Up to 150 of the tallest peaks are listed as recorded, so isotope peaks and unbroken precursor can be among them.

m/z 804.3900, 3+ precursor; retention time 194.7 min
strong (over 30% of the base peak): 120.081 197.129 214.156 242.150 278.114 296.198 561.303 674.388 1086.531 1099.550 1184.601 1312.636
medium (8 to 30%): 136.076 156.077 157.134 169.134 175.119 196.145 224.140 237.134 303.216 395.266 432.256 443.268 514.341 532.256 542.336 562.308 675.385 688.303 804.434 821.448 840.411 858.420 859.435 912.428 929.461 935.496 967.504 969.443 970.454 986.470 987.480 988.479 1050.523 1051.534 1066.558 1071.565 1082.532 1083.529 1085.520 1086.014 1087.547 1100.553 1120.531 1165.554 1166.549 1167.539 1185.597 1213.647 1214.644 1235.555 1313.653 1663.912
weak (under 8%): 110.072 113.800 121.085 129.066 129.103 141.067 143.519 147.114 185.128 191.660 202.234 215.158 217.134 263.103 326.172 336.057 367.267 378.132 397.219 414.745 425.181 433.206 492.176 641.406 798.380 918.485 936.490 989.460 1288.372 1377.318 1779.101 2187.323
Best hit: QLPFRGDDGIFDDNFIEERK
Confidence: 90%
Modified residues: none; Formula: C107H159N29O35; Calculated mass: 2410.1553 Da; Intensity explained: 51%; Taxon: Homo sapiens; Neutral mass: 2410.148 Da; Residues the ladder does not order: Q1-L2, P3-D8
Fragment ions: 120.081 is imm. F | 121.085 is imm. F M+1 | 129.103 is y1-H2O | 147.114 is y1 | 214.156 is a2 | 215.158 is a2 M+1 | 224.140 is b2-H2O | 242.150 is b2 | 263.103 is int(FD) | 303.216 is y2 | 378.132 is int(FDD) | 432.256 is y3 | 492.176 is int(FDDN) | 561.303 is y4 | 562.308 is y4 M+1 | 674.388 is y5 | 675.385 is y5 M+1 | 688.303 is int(PFRGDD) | 798.380 is parent-H2O+++ | 821.448 is y6 | 912.428 is b8-NH3 | 918.485 is y7-NH3 | 929.461 is b8 | 935.496 is y7 | 969.443 is b9-NH3 | 970.454 is b9-NH3 M+1 | 986.470 is b9 | 987.480 is b9 M+1 | 1050.523 is y8 | 1071.565 is a10 | 1082.532 is b10-NH3 | 1083.529 is b10-NH3 M+1 | 1085.520 is y18++ | 1086.014 is y18++ M+1 | 1099.550 is b10 | 1100.553 is b10 M+1 | 1165.554 is y9 | 1166.549 is y9 M+1 | 1312.636 is y10

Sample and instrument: Taxon: Homo sapiens. Sample conditions: strain: HEK293T; material: cells; method: Q Exactive, data-dependent MS/MS. The enzyme used for digestion was trypsin. Note that fragmentation was by HCD.